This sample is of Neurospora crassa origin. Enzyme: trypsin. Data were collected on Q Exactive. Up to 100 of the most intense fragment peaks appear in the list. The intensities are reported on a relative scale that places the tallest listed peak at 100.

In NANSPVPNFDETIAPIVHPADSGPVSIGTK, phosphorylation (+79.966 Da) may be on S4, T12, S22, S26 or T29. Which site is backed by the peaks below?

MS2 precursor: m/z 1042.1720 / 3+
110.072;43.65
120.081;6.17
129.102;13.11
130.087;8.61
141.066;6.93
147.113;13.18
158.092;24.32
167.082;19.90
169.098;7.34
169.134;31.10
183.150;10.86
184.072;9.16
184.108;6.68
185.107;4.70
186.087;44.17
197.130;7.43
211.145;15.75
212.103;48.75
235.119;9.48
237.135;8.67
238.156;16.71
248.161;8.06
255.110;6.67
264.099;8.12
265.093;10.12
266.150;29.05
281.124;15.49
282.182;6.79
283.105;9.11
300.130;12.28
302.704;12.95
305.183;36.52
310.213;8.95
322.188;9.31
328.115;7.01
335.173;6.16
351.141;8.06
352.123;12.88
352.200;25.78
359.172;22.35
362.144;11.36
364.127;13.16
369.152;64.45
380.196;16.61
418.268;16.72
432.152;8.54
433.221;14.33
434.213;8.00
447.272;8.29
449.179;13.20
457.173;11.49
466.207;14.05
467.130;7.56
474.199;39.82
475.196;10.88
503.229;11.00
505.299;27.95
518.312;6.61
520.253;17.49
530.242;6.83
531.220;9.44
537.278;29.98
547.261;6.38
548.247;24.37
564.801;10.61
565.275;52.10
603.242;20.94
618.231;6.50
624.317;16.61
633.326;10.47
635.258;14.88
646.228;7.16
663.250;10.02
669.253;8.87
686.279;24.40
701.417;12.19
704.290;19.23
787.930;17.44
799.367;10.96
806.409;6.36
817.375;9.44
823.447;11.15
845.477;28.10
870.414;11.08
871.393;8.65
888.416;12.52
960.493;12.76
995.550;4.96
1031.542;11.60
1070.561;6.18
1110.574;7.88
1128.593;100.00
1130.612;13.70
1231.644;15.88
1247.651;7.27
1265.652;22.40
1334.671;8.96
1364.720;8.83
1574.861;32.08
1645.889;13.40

Placement on S4 fits b4 at 467.130, b6 at 663.250 and y24++ at 1231.644; placement on T12 does not. It is S4, and not S22, that fits y9 at 845.477, y12 at 1128.593 and y16 at 1574.861. The ions y9 at 845.477, y12 at 1128.593 and y16 at 1574.861 fit S4 and not S26. The modification is located at S4, i.e. NANS[Phospho]PVPNFDETIAPIVHPADSGPVSIGTK.

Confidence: near certain
Peak assignments:
  110.072 imm. H
  120.081 imm. F
  129.102 y1-H2O
  130.087 y1-NH3
  147.113 y1
  158.092 a2
  169.098 int AP
  169.134 int PV-CO
  183.150 int PI-CO
  184.108 int PN-CO
  186.087 b2
  197.130 int PV
  211.145 int PI
  212.103 int PN
  235.119 int HP
  237.135 int VH
  248.161 y2
  282.182 int IAP
  283.105 b3-NH3
  300.130 b3
  305.183 y3
  310.213 int PIV
  359.172 int PNF
  364.127 int S[Phospho]PV
  369.152 b4-H3PO4
  418.268 y4
  447.272 int PIVH
  466.207 b5-H3PO4
  467.130 b4
  474.199 int PNFD
  505.299 y5
  564.801 y12++
  565.275 b6-H3PO4
  603.242 int PNFDE
  624.317 y13-H2O++
  633.326 y13++
  635.258 a6
  646.228 b6-NH3
  663.250 b6
  701.417 y7
  704.290 int PNFDET
  787.930 y16++
  823.447 y17++
  845.477 y9
  960.493 y10
  1031.542 y11
  1110.574 y12-H2O
  1128.593 y12
  1231.644 y24++
  1247.651 y13-H2O
  1265.652 y13
  1364.720 y14
  1574.861 y16
  1645.889 y17